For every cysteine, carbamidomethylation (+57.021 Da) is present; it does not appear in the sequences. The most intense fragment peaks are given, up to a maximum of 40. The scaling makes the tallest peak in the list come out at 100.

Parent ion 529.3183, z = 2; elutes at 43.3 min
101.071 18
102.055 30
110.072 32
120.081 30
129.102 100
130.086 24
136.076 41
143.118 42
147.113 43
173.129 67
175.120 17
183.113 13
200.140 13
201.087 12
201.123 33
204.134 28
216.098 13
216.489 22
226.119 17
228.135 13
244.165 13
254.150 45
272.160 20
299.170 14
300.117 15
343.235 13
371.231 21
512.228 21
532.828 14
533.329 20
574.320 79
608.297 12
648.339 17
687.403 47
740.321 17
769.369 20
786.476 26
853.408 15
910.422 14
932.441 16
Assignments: 129.102 = y1-H2O | 574.320 = y5 | 687.403 = y6 | 254.150 = b3-H2O | 147.113 = y1 | 786.476 = y7 | 130.086 = y1-NH3 | 371.231 = b4 | 272.160 = b3 | 244.165 = a3 | 343.235 = a4
ID: ASLVIPSKDK [good, 90%]
Precursor mass error: +3.9 ppm | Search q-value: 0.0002 | Precursor neutral mass: 1056.622 Da | Order not shown by the fragments: A1-L3, P6-D9

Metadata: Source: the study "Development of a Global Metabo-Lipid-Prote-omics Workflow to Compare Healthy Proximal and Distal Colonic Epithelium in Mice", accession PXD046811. Sample organism: Mus musculus. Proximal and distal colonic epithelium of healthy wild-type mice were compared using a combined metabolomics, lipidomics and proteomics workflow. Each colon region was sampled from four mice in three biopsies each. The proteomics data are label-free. Experimental condition: genotype: wild type; health: healthy. Proteins were subjected to digestion with trypsin. Note that the data were acquired on Q Exactive HF-X with HCD fragmentation.